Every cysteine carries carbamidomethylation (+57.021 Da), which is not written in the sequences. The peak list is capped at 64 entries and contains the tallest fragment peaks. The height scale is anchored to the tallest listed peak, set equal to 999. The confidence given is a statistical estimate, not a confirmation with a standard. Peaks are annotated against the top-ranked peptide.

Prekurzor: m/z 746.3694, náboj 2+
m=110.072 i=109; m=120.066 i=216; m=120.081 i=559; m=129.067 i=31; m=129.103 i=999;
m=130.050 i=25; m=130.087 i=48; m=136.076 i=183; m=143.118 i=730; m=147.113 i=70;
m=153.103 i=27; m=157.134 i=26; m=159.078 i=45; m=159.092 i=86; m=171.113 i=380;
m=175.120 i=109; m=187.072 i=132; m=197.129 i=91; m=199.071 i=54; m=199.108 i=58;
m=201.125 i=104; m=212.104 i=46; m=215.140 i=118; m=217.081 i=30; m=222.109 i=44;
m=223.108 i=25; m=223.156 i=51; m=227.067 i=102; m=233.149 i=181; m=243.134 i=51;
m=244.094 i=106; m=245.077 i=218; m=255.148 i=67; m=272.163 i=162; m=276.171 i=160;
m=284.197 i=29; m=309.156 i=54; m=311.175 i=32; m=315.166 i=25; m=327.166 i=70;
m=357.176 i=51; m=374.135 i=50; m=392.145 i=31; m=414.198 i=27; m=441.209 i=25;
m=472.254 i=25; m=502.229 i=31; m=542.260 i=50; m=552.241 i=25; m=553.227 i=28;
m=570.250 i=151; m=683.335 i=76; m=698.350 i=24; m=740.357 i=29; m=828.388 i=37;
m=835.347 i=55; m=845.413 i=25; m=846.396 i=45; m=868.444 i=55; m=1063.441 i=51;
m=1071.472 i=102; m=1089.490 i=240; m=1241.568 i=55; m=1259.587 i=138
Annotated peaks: 120.066 [y1 +T], 233.149 [y2 +I], 245.077 [b2 +ED], 392.145 [b3 +F], 846.396 [b7], 1089.490 [b10 +GGE], 1259.587 [b12 +IG], 215.140 [y2-H2O], 272.163 [y3-H2O], 227.067 [b2-H2O], 374.135 [b3-H2O], 502.229 [b4-H2O], 828.388 [b7-H2O], 1071.472 [b10-H2O], 1241.568 [b12-H2O], 217.081 [a2], 244.094 [GGE internal], 284.197 [IGI internal], 309.156 [PTQ-H2O internal], 327.166 [PTQ internal], 357.176 [GGEI internal], 441.209 [PTQGG internal], 570.250 [PTQGGE internal], 120.081 [F immonium]
Likeliest peptide: EDFKPTQGGEIGIT, probability 90%
Molecular formula: C65H102N16O24
Calculated monoisotopic mass: 1490.7253 Da
Precursor mass error: -0.7 ppm
Share of listed intensity explained: 40%
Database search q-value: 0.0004
Source protein: beta-glucosidase (SMACR_02293, A0A8S8ZHS7)
Position in protein: 220-233
Organism: Sordaria macrospora
Measured neutral mass: 1490.724 Da

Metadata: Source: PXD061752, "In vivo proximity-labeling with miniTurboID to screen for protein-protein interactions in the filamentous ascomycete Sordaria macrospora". The sample analysed here came from Sordaria macrospora. Sample details: material: mycelium, biotin affinity-enriched proteins; medium: Biomalt maize medium. Digestion was done with trypsin. Tandem mass spectra were obtained on Q Exactive HF. Note that fragments of known charge are reported as if singly charged.